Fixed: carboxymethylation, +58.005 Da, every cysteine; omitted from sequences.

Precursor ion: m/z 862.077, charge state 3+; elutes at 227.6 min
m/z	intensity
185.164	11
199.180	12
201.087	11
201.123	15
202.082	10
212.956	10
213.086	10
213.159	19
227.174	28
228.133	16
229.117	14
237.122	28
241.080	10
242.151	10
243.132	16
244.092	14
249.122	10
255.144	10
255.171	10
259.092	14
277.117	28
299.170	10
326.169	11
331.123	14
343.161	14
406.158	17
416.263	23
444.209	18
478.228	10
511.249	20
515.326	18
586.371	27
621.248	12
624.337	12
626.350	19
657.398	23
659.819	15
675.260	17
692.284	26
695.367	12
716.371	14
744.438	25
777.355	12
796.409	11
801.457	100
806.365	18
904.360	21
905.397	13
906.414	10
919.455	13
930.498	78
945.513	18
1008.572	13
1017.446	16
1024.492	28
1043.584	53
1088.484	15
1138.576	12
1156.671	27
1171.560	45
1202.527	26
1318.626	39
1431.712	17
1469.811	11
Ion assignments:
y2+ +AF	237.122
b2+ +LD	229.117
b3+ +N	343.161
b5+ +YD	621.248
b6+ +A	692.284
b8+ +PD	904.360
b9+ +I	1017.446
b10+ +A	1088.484
b11+ +N	1202.527
b6-NH3+	675.260
a2+	201.123
Proposed peptide: LDNYDAPDIANIAISNELFEEAF, good, 90%
Molecular formula: C116H170N26O41
Calculated mass: 2583.2017 Da
Explained intensity: 16%
Bond coverage: 9 of 22
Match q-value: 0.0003
Termini: one end was not made by the enzyme
Order not fixed by the main ion series: L1-D2, Y4-D5, P7-D8, I12-E21, A22-F23

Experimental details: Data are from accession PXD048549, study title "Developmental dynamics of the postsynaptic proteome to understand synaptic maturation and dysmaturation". Organisms in this study: Callithrix jacchus and Mus musculus. Recorded for this sample: health: normal; time: adult; extract: postsynaptic density fraction. Digestion of the proteins employed trypsin. MS2 spectra: HCD, acquired on Q Exactive HF-X.